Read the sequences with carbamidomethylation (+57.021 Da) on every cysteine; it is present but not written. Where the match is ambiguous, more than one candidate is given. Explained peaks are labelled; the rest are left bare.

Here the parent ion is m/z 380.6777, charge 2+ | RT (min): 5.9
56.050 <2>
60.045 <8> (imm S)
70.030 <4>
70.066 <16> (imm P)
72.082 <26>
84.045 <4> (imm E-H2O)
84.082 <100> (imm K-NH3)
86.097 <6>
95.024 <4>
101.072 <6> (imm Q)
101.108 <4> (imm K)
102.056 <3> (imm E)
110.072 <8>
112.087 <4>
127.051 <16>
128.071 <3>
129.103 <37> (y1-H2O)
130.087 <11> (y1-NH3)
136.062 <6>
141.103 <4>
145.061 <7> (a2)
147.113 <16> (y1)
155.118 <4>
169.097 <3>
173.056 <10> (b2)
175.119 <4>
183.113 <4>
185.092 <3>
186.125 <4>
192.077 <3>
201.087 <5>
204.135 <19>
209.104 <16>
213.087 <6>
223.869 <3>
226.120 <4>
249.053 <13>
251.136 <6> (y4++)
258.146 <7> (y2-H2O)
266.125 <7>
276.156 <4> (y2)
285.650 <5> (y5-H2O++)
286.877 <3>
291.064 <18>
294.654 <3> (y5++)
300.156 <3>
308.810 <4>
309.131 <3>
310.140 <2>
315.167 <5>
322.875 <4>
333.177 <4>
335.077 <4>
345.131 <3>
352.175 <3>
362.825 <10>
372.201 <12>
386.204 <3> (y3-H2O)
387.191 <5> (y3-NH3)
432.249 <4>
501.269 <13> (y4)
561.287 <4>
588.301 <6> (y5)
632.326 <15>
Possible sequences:
1. GDSPQEK: fairly confident
Theoretical neutral mass: 759.3399 Da
Mass error: +1.2 ppm
Explained intensity: 49%
Cleavages seen: 4 of 6
Taxon: Homo sapiens
Measured neutral mass: 759.341 Da
Order taken from the database: G1-D2, P4-Q5

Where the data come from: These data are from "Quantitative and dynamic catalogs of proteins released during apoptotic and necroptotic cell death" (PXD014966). The sample was sourced from Homo sapiens. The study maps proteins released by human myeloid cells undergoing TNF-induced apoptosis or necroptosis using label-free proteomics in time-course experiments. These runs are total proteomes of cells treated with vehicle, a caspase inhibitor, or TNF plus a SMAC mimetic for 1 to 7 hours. Experimental condition: time: 7 h; method: label-free. Digestion was done with trypsin. Peptide fragmentation: HCD.